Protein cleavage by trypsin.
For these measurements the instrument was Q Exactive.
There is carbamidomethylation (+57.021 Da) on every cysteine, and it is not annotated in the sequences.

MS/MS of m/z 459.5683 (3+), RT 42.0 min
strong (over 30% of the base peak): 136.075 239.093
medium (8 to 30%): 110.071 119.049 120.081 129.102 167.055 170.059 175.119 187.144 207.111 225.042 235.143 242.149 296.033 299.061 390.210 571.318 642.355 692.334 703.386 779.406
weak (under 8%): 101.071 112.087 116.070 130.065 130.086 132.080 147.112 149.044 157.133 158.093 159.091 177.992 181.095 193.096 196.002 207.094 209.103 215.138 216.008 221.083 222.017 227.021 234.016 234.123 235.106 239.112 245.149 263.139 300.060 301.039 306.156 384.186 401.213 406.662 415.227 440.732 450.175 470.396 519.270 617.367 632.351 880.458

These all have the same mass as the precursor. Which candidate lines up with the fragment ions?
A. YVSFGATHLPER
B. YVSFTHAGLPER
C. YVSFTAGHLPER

B = YVSFTHAGLPER.

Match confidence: confident
Peak labels: 110.071 imm H | 112.087 imm R-NH3 | 120.081 imm F | 136.075 imm Y | 158.093 y1-NH3 | 175.119 y1 | 235.143 a2 | 242.149 internal AGL | 263.139 b2 | 384.186 y3-NH3 | 390.210 y7^2+ | 401.213 y3 | 440.732 y8^2+ | 571.318 y5 | 642.355 y6 | 779.406 y7 | 880.458 y8